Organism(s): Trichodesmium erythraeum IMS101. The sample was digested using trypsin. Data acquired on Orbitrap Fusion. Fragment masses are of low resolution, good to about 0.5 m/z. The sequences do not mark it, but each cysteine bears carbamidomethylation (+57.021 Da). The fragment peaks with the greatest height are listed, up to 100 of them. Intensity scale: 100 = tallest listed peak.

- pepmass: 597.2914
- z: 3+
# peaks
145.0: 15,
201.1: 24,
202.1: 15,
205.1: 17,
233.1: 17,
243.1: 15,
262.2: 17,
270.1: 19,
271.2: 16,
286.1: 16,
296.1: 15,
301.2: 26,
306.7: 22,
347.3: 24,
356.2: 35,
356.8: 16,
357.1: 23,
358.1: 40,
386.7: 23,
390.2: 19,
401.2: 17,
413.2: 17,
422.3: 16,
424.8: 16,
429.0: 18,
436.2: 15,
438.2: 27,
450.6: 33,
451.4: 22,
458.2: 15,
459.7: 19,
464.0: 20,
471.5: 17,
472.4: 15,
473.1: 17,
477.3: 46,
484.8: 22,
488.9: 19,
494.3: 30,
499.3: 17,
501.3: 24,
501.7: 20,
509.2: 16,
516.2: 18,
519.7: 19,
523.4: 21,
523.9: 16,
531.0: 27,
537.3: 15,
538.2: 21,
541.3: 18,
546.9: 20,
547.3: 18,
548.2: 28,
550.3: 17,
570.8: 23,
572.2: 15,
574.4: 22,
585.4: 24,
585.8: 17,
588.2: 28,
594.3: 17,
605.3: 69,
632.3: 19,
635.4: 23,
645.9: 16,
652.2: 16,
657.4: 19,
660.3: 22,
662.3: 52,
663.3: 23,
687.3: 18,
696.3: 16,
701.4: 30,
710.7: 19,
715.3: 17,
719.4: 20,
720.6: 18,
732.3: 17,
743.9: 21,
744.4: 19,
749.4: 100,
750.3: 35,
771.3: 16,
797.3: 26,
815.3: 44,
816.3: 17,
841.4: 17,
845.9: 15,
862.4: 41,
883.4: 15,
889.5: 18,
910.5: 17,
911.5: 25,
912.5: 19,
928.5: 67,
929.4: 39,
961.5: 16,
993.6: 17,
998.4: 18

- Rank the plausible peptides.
  LNGGKDDDLLSGGASQDK
Assignment confidence: firm
Close rivals: nothing close

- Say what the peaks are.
  * 262.2 = y2
* 390.2 = y3
* 477.3 = y4
* 548.2 = y5
* 588.2 = y6-NH3
* 605.3 = y6
* 657.4 = b14²⁺
* 662.3 = y7
* 663.3 = y7 isotope
* 732.3 = y8-NH3
* 749.4 = y8
* 750.3 = y8 isotope
* 797.3 = b8-H2O
* 815.3 = b8
* 816.3 = b8 isotope
* 862.4 = y9
* 928.5 = b9
* 929.4 = b9 isotope

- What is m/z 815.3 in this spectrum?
  The peak at m/z 815.3 is the ion b8, which here means the first 8 residues (LNGGKDDD), charge 1+.

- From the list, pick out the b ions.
  b8, b9 and b14.

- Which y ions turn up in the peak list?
  y2, y3, y4, y5, y6, y7, y8 and y9.

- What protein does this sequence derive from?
  Hemolysin-type calcium-binding region (Tery_0419, Q119E3), residues 893 to 910; it is shared, with other genes numbering 1.